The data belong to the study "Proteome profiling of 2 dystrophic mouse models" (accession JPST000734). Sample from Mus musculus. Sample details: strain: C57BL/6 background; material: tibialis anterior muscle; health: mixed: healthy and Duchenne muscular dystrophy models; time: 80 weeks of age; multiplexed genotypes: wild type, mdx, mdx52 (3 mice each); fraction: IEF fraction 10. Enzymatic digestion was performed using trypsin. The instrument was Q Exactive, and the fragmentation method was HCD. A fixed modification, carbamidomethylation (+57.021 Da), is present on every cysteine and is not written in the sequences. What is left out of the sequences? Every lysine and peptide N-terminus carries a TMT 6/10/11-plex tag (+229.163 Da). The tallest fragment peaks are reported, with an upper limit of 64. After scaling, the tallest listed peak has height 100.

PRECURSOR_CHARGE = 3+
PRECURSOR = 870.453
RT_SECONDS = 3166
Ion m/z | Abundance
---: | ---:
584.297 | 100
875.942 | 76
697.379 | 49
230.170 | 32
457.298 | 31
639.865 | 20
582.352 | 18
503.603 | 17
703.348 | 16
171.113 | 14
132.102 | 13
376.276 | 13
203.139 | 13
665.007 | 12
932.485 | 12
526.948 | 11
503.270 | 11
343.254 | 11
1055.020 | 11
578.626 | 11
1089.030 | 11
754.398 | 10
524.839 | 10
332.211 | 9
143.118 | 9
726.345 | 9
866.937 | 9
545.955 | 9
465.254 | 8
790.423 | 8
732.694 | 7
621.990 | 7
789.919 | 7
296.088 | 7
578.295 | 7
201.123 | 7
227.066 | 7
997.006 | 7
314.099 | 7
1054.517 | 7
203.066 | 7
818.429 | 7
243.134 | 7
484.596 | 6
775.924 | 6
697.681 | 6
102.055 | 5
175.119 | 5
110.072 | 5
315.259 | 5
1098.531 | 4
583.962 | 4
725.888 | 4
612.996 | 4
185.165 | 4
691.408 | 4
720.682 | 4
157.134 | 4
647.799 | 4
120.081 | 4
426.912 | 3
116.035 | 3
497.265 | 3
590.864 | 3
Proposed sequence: LNPHKDN[Deamidated]DGGAGDLEDSLVAL, probability 99%
Chemical formula: C106[13C]8H183N27[15N]2O40; Cleavages seen: 17 of 20; Observed mass: 2608.337 Da
Peak assignments:
mz,ion
875.94,b13^2+
697.38,b8^2+
230.17,intact tag
457.30,b2
639.87,b7^2+
582.35,b6^2+
703.35,int(KDN[Deamidated]D)
171.11,int(VA)
132.10,y1
203.14,y2
932.49,b14^2+
343.25,b1
1055.02,b16^2+ M+1
1089.03,b17-18^2+
754.40,b10^2+
524.84,b5^2+
143.12,int(VA-28)
866.94,b13-18^2+
790.42,b11^2+ M+1
789.92,b11^2+
201.12,int(SL)
997.01,b15^2+
1054.52,b16^2+
203.07,int(DS)
818.43,b12^2+
243.13,int(LE)
102.06,Imm-E
110.07,Imm-H
315.26,a1
725.89,b9^2+
691.41,b4